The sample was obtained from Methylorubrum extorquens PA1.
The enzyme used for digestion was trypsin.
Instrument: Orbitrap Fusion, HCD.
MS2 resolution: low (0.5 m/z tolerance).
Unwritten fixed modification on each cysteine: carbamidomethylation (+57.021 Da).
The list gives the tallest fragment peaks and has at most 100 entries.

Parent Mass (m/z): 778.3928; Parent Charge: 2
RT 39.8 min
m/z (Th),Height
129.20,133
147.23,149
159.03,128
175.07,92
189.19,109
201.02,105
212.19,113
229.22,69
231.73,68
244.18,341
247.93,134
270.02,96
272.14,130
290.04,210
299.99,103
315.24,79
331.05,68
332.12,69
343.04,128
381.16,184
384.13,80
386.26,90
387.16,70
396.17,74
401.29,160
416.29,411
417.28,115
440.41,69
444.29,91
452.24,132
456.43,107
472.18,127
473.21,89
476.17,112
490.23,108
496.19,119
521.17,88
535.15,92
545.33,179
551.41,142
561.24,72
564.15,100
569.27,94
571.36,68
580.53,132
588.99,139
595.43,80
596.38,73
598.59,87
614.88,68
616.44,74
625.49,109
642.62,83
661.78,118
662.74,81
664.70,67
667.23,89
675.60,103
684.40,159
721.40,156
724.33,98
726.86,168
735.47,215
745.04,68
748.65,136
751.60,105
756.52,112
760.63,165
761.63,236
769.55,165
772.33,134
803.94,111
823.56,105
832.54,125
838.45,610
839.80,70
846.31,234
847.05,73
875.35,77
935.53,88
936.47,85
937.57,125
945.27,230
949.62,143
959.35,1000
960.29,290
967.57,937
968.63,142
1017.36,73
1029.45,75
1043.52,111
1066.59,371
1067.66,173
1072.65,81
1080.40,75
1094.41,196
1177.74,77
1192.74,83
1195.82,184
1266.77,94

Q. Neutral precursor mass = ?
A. The calculation (m/z − 1.00728) × 2 returns 1554.771 Da.

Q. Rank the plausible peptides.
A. MGTAEVESSLVAHPK
Estimated confidence: almost certain

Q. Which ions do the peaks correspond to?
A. y9 at 967.57, y8 at 838.45, y10 at 1066.59, y2 at 244.18, b3 at 290.04, y11 at 1195.82, y3 at 381.16, y10 iso1 at 1067.66, precursor-H2O 2+ at 769.55, y13 2+ at 684.40, y1 at 147.23, y5 at 551.41, y9 iso1 at 968.63, y1-H2O at 129.20, y4 at 452.24, b3-H2O at 272.14, b4-H2O at 343.04, b5-H2O at 472.18, b2 at 189.19, b5 at 490.23, y7 at 751.60, y12 at 1266.77, y11 2+ at 598.59, y11-H2O at 1177.74, b9-NH3 at 875.35, a6 at 561.24, b6-H2O at 571.36

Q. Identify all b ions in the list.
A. b2, b3 and b5.

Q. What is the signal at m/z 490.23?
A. m/z 490.23 is b5: the first 5 residues (MGTAE), charge 1+.

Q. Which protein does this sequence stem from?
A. Acetyl-coenzyme A synthetase (acsA, A9W5V0), residues 526 to 540.

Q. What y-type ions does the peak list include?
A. y1, y2, y3, y4, y5, y7, y8, y9, y10, y11, y12 and y13.